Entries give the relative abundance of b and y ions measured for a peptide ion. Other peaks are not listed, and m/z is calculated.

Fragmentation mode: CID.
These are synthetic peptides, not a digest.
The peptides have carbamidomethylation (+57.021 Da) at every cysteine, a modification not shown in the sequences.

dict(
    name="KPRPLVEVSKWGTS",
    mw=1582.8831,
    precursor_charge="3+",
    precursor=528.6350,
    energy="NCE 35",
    mz_array=[207.0975, 226.1550, 240.1581, 264.1190, 296.7001, 333.1663, 346.2343, 382.7005, 410.7556, 447.2218, 450.1983, 460.2898, 479.3089, 496.7560, 503.8058, 553.2980, 567.8533, 578.2933, 592.3929, 601.8244, 660.8929, 665.3253, 679.8750, 689.4037, 691.4614, 728.4014, 739.9276, 764.3937, 820.5040, 893.4363, 919.5724, 992.5048, 1006.6044, 1105.5887, 1202.6416],
    intensity_array=[8, 3, 2, 3, 9, 11, 82, 57, 159, 24, 70, 238, 14, 24, 59, 3, 28, 65, 27, 9, 21, 324, 39, 29, 68, 999, 87, 167, 60, 71, 9, 3, 11, 1, 5],
    label=["y(2)+", "b(2)+", "b(4)++", "y(3)+", "b(5)++", "y(6)++", "b(6)++", "y(7)++", "b(7)++", "y(8)++", "y(4)+", "b(8)++", "b(4)+", "y(9)++", "b(9)++", "y(10)++", "b(10)++", "y(5)+", "b(5)+", "y(11)++", "b(11)++", "y(6)+", "y(12)++", "b(12)++", "b(6)+", "y(13)++", "b(13)++", "y(7)+", "b(7)+", "y(8)+", "b(8)+", "y(9)+", "b(9)+", "y(10)+", "y(11)+"]
)

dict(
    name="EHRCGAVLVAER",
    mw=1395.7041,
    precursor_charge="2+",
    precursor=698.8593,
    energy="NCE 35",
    mz_array=[267.1088, 304.1616, 356.1532, 375.1987, 379.2320, 405.6874, 423.2099, 462.2294, 474.2671, 511.7636, 547.2822, 565.8086, 583.2405, 587.3511, 611.8035, 634.3380, 640.2620, 686.4196, 711.2991, 757.4567, 810.3676, 814.4781, 923.4516, 974.5088, 1022.5200, 1093.5571, 1130.6099, 1222.5997],
    intensity_array=[6, 3, 1, 17, 1, 9, 11, 18, 14, 13, 8, 41, 8, 21, 8, 999, 4, 14, 5, 6, 8, 23, 14, 60, 21, 24, 1, 58],
    label=["b(2)+", "y(2)+", "b(6)++", "y(3)+", "y(7)++", "b(7)++", "b(3)+", "b(8)++", "y(4)+", "b(9)++", "b(10)++", "y(10)++", "b(4)+", "y(5)+", "b(11)++", "y(11)++", "b(5)+", "y(6)+", "b(6)+", "y(7)+", "b(7)+", "y(8)+", "b(8)+", "y(9)+", "b(9)+", "b(10)+", "y(10)+", "b(11)+"]
)

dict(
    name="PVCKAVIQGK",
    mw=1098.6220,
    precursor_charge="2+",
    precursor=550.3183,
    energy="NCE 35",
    mz_array=[197.1284, 204.1343, 278.6492, 308.1949, 328.1834, 332.1928, 357.1591, 372.2423, 445.2769, 448.7548, 452.2577, 477.2655, 485.2541, 501.7919, 544.3453, 556.2912, 615.3824, 655.3596, 743.4774, 768.4437, 896.5023, 903.5081, 953.5237, 1002.5765],
    intensity_array=[41, 56, 4, 9, 12, 57, 111, 25, 133, 31, 411, 115, 110, 90, 139, 21, 225, 100, 166, 193, 123, 311, 999, 34],
    label=["b(2)+", "y(2)+", "b(5)++", "y(6)++", "b(6)++", "y(3)+", "b(3)+", "y(7)++", "y(4)+", "b(8)++", "y(8)++", "b(9)++", "b(4)+", "y(9)++", "y(5)+", "b(5)+", "y(6)+", "b(6)+", "y(7)+", "b(7)+", "b(8)+", "y(8)+", "b(9)+", "y(9)+"]
)

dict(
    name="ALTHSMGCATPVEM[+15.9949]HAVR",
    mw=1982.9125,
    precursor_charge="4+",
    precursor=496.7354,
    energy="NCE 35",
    mz_array=[173.1159, 175.1190, 185.1284, 210.4444, 212.1212, 241.6453, 253.4586, 274.1874, 286.1761, 286.4814, 315.1630, 318.8324, 321.1574, 345.2245, 349.6682, 352.5149, 376.1940, 379.6843, 423.2350, 429.5375, 429.6835, 448.5447, 465.2020, 477.7449, 482.2834, 510.2671, 515.7259, 521.2355, 528.2687, 563.7873, 564.2523, 566.9218, 600.6044, 603.9409, 613.7864, 629.3188, 638.2991, 641.3076, 643.8026, 672.3134, 678.3077, 698.3290, 751.8254, 758.3614, 781.3496, 820.3549, 857.4298, 858.3597, 900.4030, 905.4077, 929.3968, 954.4825, 1030.4445, 1055.5303],
    intensity_array=[7, 6, 29, 4, 1, 7, 1, 18, 10, 10, 47, 134, 4, 15, 16, 97, 19, 10, 46, 145, 145, 55, 167, 999, 73, 8, 206, 7, 323, 269, 269, 15, 564, 3, 8, 10, 36, 26, 51, 50, 14, 28, 3, 9, 13, 2, 4, 31, 1, 1, 32, 4, 14, 1],
    label=["y(3)++", "y(1)+", "b(2)+", "y(5)+++", "b(4)++", "y(4)++", "y(6)+++", "y(2)+", "b(3)+", "y(7)+++", "y(5)++", "y(8)+++", "b(6)++", "y(3)+", "b(7)++", "y(9)+++", "y(10)+++", "y(6)++", "b(4)+", "y(11)+++", "b(8)++", "y(12)+++", "b(9)++", "y(8)++", "y(4)+", "b(5)+", "b(10)++", "y(14)+++", "y(9)++", "y(10)++", "b(11)++", "y(15)+++", "y(16)+++", "b(17)+++", "b(12)++", "y(5)+", "y(17)+++", "b(6)+", "y(11)++", "y(12)++", "b(13)++", "b(7)+", "b(14)++", "y(6)+", "y(14)++", "b(15)++", "y(7)+", "b(8)+", "y(16)++", "b(17)++", "b(9)+", "y(8)+", "b(10)+", "y(9)+"]
)

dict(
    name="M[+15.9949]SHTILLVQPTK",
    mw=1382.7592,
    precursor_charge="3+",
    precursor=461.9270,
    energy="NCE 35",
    mz_array=[147.1128, 173.1103, 235.0747, 237.0943, 237.1396, 248.1605, 286.6738, 293.6363, 343.2158, 345.2133, 350.1783, 372.1336, 399.7578, 406.7204, 456.2546, 456.2999, 473.1813, 473.2718, 506.8237, 520.2839, 568.8102, 572.3402, 575.3531, 586.2654, 618.8691, 619.3341, 685.4243, 699.3494, 798.5084, 812.4335, 911.5019, 911.5924, 1012.6401, 1039.5604],
    intensity_array=[26, 15, 19, 17, 17, 38, 254, 79, 346, 430, 373, 30, 304, 801, 258, 258, 331, 331, 13, 175, 102, 999, 28, 276, 128, 128, 491, 480, 176, 409, 42, 42, 1, 9],
    label=["y(1)+", "y(3)++", "b(2)+", "b(4)++", "y(4)++", "y(2)+", "y(5)++", "b(5)++", "y(6)++", "y(3)+", "b(6)++", "b(3)+", "y(7)++", "b(7)++", "b(8)++", "y(8)++", "b(4)+", "y(4)+", "y(9)++", "b(9)++", "b(10)++", "y(5)+", "y(10)++", "b(5)+", "y(11)++", "b(11)++", "y(6)+", "b(6)+", "y(7)+", "b(7)+", "b(8)+", "y(8)+", "y(9)+", "b(9)+"]
)

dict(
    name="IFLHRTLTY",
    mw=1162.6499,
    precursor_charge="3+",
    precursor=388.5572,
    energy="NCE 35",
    mz_array=[327.1845, 334.2056, 374.2438, 384.7294, 396.2129, 441.2714, 491.7953, 497.2606, 511.3027, 525.7902, 653.3617, 667.4039, 768.4515, 790.4206, 881.5356, 903.5047],
    intensity_array=[1, 7, 94, 1, 43, 148, 611, 4, 6, 999, 12, 3, 11, 6, 3, 1],
    label=["y(5)++", "b(5)++", "b(3)+", "b(6)++", "y(3)+", "b(7)++", "b(8)++", "y(4)+", "b(4)+", "y(8)++", "y(5)+", "b(5)+", "b(6)+", "y(6)+", "b(7)+", "y(7)+"]
)

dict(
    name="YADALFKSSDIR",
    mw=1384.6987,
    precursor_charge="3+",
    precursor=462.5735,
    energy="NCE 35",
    mz_array=[175.1190, 202.1186, 235.1077, 245.6346, 288.2030, 289.1506, 350.1347, 353.1981, 403.2299, 405.2133, 421.1718, 426.7323, 448.7292, 483.2744, 490.2620, 492.2453, 518.7929, 534.2559, 549.7587, 576.3064, 577.2940, 611.8250, 681.3243, 705.3890, 809.4192, 852.4574, 896.4512, 965.5414, 983.4833, 1098.5103],
    intensity_array=[12, 1, 124, 3, 592, 85, 50, 14, 10, 11, 26, 76, 8, 51, 15, 2, 66, 40, 256, 999, 160, 483, 25, 10, 8, 6, 2, 1, 1, 1],
    label=["y(1)+", "y(3)++", "b(2)+", "y(4)++", "y(2)+", "y(5)++", "b(3)+", "y(6)++", "y(3)+", "b(7)++", "b(4)+", "y(7)++", "b(8)++", "y(8)++", "y(4)+", "b(9)++", "y(9)++", "b(5)+", "b(10)++", "y(10)++", "y(5)+", "y(11)++", "b(6)+", "y(6)+", "b(7)+", "y(7)+", "b(8)+", "y(8)+", "b(9)+", "b(10)+"]
)

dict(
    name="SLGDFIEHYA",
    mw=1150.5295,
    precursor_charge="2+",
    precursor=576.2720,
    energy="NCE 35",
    mz_array=[201.1234, 253.1183, 258.1448, 373.1718, 390.1772, 390.1898, 476.2140, 519.2198, 520.2402, 531.7482, 532.7560, 632.3038, 633.3243, 762.3668, 779.3723, 899.4258, 951.4207],
    intensity_array=[197, 38, 46, 136, 206, 206, 94, 423, 254, 999, 156, 276, 198, 33, 223, 38, 741],
    label=["b(2)+", "y(2)+", "b(3)+", "b(4)+", "y(3)+", "y(6)++", "y(8)++", "y(4)+", "b(5)+", "b(9)++", "y(9)++", "y(5)+", "b(6)+", "b(7)+", "y(6)+", "b(8)+", "y(8)+"]
)

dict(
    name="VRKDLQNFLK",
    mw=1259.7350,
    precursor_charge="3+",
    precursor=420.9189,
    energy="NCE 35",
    mz_array=[147.1128, 192.6395, 204.1363, 250.1530, 256.1768, 260.1969, 261.1577, 306.6950, 325.1870, 370.7243, 381.7291, 384.2718, 407.2653, 427.7458, 439.2425, 499.2987, 501.2800, 503.2900, 521.3082, 557.8220, 581.3406, 612.3828, 649.3668, 740.4413, 762.4509, 854.4843, 877.4778, 1001.5527],
    intensity_array=[528, 23, 7, 278, 189, 180, 66, 257, 63, 178, 236, 181, 479, 211, 16, 509, 601, 146, 844, 999, 100, 183, 247, 201, 88, 105, 15, 30],
    label=["y(1)+", "b(3)++", "y(3)++", "b(4)++", "b(2)+", "y(2)+", "y(4)++", "b(5)++", "y(5)++", "b(6)++", "y(6)++", "b(3)+", "y(3)+", "b(7)++", "y(7)++", "b(4)+", "b(8)++", "y(8)++", "y(4)+", "b(9)++", "y(9)++", "b(5)+", "y(5)+", "b(6)+", "y(6)+", "b(7)+", "y(7)+", "b(8)+"]
)

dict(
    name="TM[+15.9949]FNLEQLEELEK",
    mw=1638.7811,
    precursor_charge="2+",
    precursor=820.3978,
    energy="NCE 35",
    mz_array=[249.0903, 276.1554, 389.2395, 396.1588, 444.7373, 510.2017, 518.2820, 565.8006, 623.2858, 647.3246, 696.3563, 752.3284, 760.4087, 769.8740, 880.3869, 888.4673, 993.4710, 1017.5099, 1122.5135, 1130.5940, 1244.6368, 1251.5562, 1364.6403, 1391.7053, 1493.6829, 1538.7407],
    intensity_array=[100, 45, 126, 87, 1, 101, 293, 4, 298, 353, 70, 134, 331, 60, 92, 459, 127, 943, 141, 357, 389, 128, 114, 999, 160, 2],
    label=["b(2)+", "y(2)+", "y(3)+", "b(3)+", "y(7)++", "b(4)+", "y(4)+", "y(9)++", "b(5)+", "y(5)+", "y(11)++", "b(6)+", "y(6)+", "y(12)++", "b(7)+", "y(7)+", "b(8)+", "y(8)+", "b(9)+", "y(9)+", "y(10)+", "b(10)+", "b(11)+", "y(11)+", "b(12)+", "y(12)+"]
)